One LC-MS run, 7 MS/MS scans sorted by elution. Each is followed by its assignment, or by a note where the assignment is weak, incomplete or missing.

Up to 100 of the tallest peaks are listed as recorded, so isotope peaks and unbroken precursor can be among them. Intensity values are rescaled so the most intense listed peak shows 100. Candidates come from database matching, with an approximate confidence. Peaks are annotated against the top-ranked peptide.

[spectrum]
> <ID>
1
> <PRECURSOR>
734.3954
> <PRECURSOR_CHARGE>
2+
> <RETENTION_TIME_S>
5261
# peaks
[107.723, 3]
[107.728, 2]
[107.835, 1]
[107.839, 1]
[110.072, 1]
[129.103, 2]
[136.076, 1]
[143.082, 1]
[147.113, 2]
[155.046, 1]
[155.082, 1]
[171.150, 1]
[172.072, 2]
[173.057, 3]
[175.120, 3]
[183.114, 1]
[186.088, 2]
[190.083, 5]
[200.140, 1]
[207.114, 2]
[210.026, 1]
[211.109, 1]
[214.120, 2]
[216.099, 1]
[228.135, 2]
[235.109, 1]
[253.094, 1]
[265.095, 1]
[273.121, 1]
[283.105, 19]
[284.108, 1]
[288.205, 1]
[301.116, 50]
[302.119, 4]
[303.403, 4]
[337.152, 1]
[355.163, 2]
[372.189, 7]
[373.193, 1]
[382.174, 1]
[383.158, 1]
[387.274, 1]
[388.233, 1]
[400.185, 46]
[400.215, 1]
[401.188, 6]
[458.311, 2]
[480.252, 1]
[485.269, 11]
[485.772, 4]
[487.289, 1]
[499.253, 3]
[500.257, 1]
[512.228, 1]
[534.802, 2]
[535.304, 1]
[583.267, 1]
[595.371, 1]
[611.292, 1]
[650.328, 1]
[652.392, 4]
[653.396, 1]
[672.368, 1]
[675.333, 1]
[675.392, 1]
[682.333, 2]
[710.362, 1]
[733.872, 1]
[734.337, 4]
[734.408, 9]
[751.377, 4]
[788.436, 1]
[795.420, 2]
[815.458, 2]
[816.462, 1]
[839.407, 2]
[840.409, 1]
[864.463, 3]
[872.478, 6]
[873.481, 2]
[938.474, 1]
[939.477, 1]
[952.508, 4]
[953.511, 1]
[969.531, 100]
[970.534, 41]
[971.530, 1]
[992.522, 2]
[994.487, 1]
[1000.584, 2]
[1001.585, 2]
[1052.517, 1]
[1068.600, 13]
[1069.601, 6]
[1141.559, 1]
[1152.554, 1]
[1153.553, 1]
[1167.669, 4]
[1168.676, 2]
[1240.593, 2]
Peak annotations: 110.072 H immonium, 136.076 Y immonium, 155.046 b2-H2O, 155.082 internal-PG, 173.057 b2, 175.120 y1, 186.088 internal-GQ, 200.140 internal-QV-CO, 228.135 internal-QV, 273.121 a3, 283.105 b3-H2O, 284.108 b3-H2O isotope, 288.205 y2, 301.116 b3, 302.119 b3 isotope, 372.189 a4, 373.193 a4 isotope, 382.174 b4-H2O, 383.158 b4-NH3, 387.274 y3, 400.185 b4, 401.188 b4 isotope, 458.311 y4, 485.269 y9++, 485.772 y9++ isotope, 499.253 b5, 500.257 b5 isotope, 512.228 internal-PGYGH, 534.802 y10++, 535.304 y10++ isotope, 583.267 internal-PGYGHA, 595.371 y5, 652.392 y6, 653.396 y6 isotope, 815.458 y7, 816.462 y7 isotope, 872.478 y8, 873.481 y8 isotope, 952.508 y9-NH3, 953.511 y9-NH3 isotope, 969.531 y9, 970.534 y9 isotope, 971.530 y9 2nd isotope, 1068.600 y10, 1069.601 y10 isotope, 1167.669 y11, 1168.676 y11 isotope
Match: (+27.99)-SGQVVPGYGHAVLR
How sure: 75%
Alternative assignments: S(+27.99)GQVVPGYGHAVLR 10%

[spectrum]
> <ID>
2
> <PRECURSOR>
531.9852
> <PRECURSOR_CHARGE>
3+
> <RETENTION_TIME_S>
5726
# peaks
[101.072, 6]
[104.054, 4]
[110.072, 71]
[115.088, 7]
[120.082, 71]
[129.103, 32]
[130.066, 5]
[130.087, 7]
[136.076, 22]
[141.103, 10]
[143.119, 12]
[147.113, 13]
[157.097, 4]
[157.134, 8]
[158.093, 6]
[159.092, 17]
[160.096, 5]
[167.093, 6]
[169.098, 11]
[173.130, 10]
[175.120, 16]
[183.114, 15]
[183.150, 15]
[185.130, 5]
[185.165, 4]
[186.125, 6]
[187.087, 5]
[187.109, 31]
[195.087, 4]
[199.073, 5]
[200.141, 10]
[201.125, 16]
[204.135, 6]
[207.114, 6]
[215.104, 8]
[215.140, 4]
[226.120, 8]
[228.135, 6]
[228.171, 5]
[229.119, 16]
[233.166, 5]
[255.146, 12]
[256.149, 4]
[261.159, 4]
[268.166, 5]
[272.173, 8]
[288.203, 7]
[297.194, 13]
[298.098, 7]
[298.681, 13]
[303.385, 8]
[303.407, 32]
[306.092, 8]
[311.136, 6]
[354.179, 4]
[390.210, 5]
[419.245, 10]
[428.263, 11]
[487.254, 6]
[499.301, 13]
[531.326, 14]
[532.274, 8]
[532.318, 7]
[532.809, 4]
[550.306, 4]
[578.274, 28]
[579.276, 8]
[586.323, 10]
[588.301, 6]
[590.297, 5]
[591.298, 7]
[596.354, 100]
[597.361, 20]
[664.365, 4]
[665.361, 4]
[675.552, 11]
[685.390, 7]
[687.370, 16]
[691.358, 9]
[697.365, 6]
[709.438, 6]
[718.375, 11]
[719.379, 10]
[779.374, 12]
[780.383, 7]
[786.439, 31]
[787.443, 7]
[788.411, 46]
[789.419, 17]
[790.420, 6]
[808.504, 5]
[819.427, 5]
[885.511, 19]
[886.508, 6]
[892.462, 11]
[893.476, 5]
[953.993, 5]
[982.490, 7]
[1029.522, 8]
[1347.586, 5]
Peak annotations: 158.093 y1-NH3, 173.130 a2, 175.120 y1, 183.114 b2-H2O, 186.125 y3++, 201.125 b2, 226.120 internal-PAG, 228.135 b5-H2O++, 255.146 y2-NH3, 256.149 y2-NH3 isotope, 272.173 y2, 298.681 y6++, 428.263 y4, 499.301 y5, 588.301 b6, 596.354 y6, 597.361 y6 isotope, 687.370 b7, 709.438 y7, 786.439 b8, 787.443 b8 isotope, 808.504 y8, 885.511 b9, 886.508 b9 isotope
Match: SLKGSDVVVIPAGVPR
How sure: 99%
Alternative assignments: none
Mass error: +5.5 ppm
Protein: Malate dehydrogenase, mitochondrial (Mdh2, Q9VEB1)
Specificity: one end was not made by the enzyme

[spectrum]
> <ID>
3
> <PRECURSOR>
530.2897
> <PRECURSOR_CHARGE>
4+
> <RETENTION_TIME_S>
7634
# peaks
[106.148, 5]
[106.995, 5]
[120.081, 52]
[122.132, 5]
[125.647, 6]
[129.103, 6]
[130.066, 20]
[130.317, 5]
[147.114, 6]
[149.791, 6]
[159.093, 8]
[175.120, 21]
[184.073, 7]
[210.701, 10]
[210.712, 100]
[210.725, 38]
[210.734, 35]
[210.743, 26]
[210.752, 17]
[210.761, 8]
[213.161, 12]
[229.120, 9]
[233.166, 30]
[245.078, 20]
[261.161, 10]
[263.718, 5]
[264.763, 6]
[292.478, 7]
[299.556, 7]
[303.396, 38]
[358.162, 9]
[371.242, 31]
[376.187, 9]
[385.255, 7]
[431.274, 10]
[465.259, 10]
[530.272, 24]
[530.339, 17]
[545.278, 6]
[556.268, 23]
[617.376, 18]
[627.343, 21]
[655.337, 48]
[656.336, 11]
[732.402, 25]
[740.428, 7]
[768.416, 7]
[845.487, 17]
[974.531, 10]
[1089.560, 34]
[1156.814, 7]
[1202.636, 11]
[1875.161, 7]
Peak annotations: 120.081 F immonium, 175.120 y1, 358.162 internal-IDE, 376.187 internal-FID, 431.274 y4, 545.278 y10++, 556.268 b5, 617.376 y6, 627.343 a6, 655.337 b6, 656.336 b6 isotope, 732.402 y7, 740.428 a7, 768.416 b7, 845.487 y8, 974.531 y9, 1089.560 y10, 1202.636 y11
Match: ARAPC(+57.02)VIFIDEIDSVGAKR isolated at M+1
How sure: 99%
Alternative assignments: none
Protein: ATP-dependent zinc metalloprotease YME1L (YME1L, F3YDF1)

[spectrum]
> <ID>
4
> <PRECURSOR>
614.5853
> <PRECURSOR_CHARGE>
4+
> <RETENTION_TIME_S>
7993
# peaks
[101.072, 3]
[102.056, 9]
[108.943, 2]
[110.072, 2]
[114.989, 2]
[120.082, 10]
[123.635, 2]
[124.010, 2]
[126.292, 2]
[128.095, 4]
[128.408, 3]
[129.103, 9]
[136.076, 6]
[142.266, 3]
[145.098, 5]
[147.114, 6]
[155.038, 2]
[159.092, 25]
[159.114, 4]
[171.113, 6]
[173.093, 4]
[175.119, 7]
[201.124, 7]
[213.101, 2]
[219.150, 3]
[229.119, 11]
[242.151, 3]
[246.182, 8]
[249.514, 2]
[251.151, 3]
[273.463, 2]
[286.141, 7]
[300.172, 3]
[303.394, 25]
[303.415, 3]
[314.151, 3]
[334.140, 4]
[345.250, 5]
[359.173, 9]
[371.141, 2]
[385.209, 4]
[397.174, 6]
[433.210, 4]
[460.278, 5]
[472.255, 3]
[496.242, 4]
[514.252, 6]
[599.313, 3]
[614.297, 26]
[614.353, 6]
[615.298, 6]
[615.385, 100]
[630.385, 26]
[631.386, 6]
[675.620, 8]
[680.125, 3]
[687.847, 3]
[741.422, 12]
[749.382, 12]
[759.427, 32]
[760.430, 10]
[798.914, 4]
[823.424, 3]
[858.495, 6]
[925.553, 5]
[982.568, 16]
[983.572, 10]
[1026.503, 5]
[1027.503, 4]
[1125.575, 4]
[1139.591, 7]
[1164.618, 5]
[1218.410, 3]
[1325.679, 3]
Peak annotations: 102.056 E immonium, 110.072 H immonium, 120.082 F immonium, 129.103 y1-H2O, 145.098 a2, 147.114 y1, 159.092 W immonium, 171.113 internal-GL, 173.093 b2, 201.124 internal-LD-CO, 229.119 internal-LD, 246.182 y2, 286.141 internal-GEV, 300.172 internal-WL, 334.140 internal-FGE, 345.250 y3, 359.173 b3, 385.209 internal-GEVV, 433.210 internal-VFGE, 460.278 y4, 472.255 b4, 630.385 y6, 631.386 y6 isotope, 741.422 y7-H2O, 749.382 b13++, 759.427 y7, 760.430 y7 isotope, 798.914 b14++, 858.495 y8, 1164.618 b10
Match: TAWLDNKHVVFGEVVEGLDVVK isolated at M+1
How sure: 99%
Alternative assignments: none

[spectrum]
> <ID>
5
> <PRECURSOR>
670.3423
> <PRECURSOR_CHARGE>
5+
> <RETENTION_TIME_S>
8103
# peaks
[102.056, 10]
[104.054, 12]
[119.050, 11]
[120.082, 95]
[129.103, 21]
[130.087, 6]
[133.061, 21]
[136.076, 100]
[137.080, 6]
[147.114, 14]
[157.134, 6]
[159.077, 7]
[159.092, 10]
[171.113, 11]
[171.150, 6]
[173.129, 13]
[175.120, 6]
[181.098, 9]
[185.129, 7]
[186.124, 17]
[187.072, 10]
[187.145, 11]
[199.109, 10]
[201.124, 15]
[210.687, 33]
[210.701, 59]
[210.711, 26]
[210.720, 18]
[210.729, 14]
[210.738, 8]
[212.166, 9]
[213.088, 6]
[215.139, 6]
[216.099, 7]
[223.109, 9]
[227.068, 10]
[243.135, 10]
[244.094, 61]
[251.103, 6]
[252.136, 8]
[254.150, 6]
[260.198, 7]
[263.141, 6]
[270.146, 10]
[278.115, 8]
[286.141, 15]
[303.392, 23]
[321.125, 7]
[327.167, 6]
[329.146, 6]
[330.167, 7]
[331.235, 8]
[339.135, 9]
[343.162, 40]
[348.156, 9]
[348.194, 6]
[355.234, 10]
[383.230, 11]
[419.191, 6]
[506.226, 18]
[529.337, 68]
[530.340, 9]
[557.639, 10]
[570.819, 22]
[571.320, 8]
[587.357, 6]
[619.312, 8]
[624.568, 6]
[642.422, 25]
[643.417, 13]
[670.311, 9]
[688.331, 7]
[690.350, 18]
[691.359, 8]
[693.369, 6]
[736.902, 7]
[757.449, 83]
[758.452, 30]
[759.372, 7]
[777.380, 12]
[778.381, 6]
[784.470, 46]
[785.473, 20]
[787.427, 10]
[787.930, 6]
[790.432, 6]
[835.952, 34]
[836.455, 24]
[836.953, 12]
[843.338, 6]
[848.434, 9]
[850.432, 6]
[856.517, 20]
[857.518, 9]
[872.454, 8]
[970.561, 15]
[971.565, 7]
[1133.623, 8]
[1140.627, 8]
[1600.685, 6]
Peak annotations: 102.056 E immonium, 104.054 M immonium, 129.103 y1-H2O, 130.087 y1-NH3, 136.076 Y immonium, 137.080 Y immonium isotope, 147.114 y1, 216.099 a2, 227.068 b2-NH3, 244.094 b2, 252.136 internal-PTA-H2O, 260.198 y2, 270.146 internal-PTA, 329.146 internal-NVD, 330.167 internal-SLE, 331.235 y3, 343.162 b3, 348.156 internal-PYS, 348.194 internal-YLA, 383.230 internal-LPTA, 506.226 b4, 529.337 y5, 530.340 y5 isotope, 619.312 b5, 642.422 y6, 690.350 b6, 691.359 b6 isotope, 757.449 y7, 758.452 y7 isotope, 759.372 b7-H2O, 777.380 b7, 778.381 b7 isotope, 856.517 y8, 857.518 y8 isotope, 872.454 b8-H2O, 970.561 y9, 971.565 y9 isotope, 1133.623 y10
Match: DQVYLASLETLDNGKPYSMSYNVDLPTAIK isolated at M+2
How sure: 90%
Alternative assignments: DQVYLASLETLDN(+0.98)GKPYSMSYNVDLPTAIK isolated at M+1 10%

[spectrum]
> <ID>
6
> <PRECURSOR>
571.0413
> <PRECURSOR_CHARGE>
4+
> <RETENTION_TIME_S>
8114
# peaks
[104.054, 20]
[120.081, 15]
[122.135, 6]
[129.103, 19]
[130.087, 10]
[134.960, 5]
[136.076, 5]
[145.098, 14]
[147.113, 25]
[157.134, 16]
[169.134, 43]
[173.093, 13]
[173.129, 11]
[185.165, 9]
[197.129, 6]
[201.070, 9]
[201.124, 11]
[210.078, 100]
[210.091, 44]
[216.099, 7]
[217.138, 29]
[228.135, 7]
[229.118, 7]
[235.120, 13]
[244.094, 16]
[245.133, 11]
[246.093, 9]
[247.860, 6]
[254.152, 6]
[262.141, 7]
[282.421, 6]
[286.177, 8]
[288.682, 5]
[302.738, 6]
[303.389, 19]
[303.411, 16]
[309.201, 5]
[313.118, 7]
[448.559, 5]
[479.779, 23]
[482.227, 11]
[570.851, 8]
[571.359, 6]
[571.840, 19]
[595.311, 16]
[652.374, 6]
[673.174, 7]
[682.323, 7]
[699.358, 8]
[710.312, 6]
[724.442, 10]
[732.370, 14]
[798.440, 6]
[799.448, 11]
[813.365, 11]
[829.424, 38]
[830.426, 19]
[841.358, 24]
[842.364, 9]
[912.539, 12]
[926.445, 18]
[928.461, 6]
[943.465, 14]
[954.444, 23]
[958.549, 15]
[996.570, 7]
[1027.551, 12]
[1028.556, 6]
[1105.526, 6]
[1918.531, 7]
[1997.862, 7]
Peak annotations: 104.054 M immonium, 129.103 y1-H2O, 130.087 y1-NH3, 136.076 Y immonium, 147.113 y1, 217.138 a2, 245.133 b2, 262.141 y2, 286.177 internal-TAL, 482.227 y4, 595.311 y5, 682.323 a6, 710.312 b6, 732.370 y6, 813.365 a7, 829.424 y7, 830.426 y7 isotope, 841.358 b7, 842.364 b7 isotope, 926.445 y8-NH3, 943.465 y8, 954.444 b8
Match: IMNESLMLVTALNPHIGYDK with a sodium ion in place of a proton (+21.982 Da); the site is not settled
How sure: 90%
Alternative assignments: none

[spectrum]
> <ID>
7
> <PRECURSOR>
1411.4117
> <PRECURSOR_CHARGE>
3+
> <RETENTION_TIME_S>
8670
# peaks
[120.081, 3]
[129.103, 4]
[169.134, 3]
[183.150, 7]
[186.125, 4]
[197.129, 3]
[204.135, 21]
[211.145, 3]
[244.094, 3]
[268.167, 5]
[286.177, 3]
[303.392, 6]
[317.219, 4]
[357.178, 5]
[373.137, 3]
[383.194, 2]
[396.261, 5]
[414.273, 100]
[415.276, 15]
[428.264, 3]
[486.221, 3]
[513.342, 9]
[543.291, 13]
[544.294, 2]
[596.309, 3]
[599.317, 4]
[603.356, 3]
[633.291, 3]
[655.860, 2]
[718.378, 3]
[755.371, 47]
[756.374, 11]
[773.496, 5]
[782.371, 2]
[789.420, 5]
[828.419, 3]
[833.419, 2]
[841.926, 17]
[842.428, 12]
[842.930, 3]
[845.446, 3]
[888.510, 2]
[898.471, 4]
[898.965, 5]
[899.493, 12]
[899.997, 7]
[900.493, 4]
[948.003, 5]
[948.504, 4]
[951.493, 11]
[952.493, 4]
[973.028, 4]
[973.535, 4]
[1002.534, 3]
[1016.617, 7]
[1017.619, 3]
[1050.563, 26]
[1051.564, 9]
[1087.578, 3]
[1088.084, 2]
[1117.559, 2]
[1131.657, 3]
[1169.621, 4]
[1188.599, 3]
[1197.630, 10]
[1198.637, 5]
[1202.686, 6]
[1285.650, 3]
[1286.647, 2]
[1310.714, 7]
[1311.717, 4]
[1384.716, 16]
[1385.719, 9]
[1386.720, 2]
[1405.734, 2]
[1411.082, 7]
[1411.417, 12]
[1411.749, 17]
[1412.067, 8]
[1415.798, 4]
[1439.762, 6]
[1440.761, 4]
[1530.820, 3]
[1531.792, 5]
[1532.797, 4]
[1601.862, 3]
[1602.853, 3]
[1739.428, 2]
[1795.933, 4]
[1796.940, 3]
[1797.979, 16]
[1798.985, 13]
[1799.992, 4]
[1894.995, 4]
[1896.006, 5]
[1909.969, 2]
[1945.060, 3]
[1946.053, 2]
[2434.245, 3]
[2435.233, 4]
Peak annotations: 120.081 F immonium, 129.103 y1-H2O, 169.134 internal-PV-CO, 183.150 internal-PI-CO, 186.125 y2-H2O, 197.129 internal-PV, 204.135 y2, 211.145 internal-PI, 244.094 internal-EN, 268.167 internal-PVA, 317.219 y3, 357.178 internal-LEN, 373.137 internal-ENE, 383.194 internal-PVAD, 396.261 y4-H2O, 414.273 y4, 415.276 y4 isotope, 428.264 b4, 486.221 internal-LENE, 513.342 y5, 543.291 b5, 544.294 b5 isotope, 596.309 internal-PVADNV, 599.317 b11++, 655.860 b12++, 755.371 b7, 756.374 b7 isotope, 773.496 y7, 833.419 b15-NH3++, 841.926 b15++, 842.428 b15++ isotope, 842.930 b15++ 2nd isotope, 898.471 b16++, 898.965 b16++ isotope, 899.493 y17++, 899.997 y17++ isotope, 900.493 y17++ 2nd isotope, 948.003 b17++, 948.504 b17++ isotope, 951.493 b9, 952.493 b9 isotope, 973.028 y18++, 973.535 y18++ isotope, 1016.617 y9, 1017.619 y9 isotope, 1050.563 b10, 1051.564 b10 isotope, 1087.578 y21++, 1088.084 y21++ isotope, 1197.630 b11, 1198.637 b11 isotope, 1202.686 y11, 1310.714 b12, 1311.717 b12 isotope, 1411.082 precursor+++, 1411.417 precursor+++ isotope, 1411.749 precursor+++ 2nd isotope, 1415.798 y13, 1439.762 b13, 1440.761 b13 isotope, 1530.820 y14, 1601.862 y15, 1602.853 y15 isotope, 1795.933 b16, 1796.940 b16 isotope, 1797.979 y17, 1798.985 y17 isotope, 1799.992 y17 2nd isotope, 1894.995 b17, 1896.006 b17 isotope, 1945.060 y18, 1946.053 y18 isotope, 2434.245 b22, 2435.233 b22 isotope
Match: SAIRDPDPVVFLENELVYGTAFPVADNVADKDFLVPIGK isolated at M+1
How sure: 99%
Alternative assignments: none
Protein: Pyruvate dehydrogenase E1 component subunit beta, mitochondrial (Pdhb, Q7K5K3)

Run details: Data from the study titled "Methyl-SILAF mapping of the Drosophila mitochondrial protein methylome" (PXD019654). The sample derives from Drosophila melanogaster. Digestion: trypsin. The spectra were recorded with HCD fragmentation.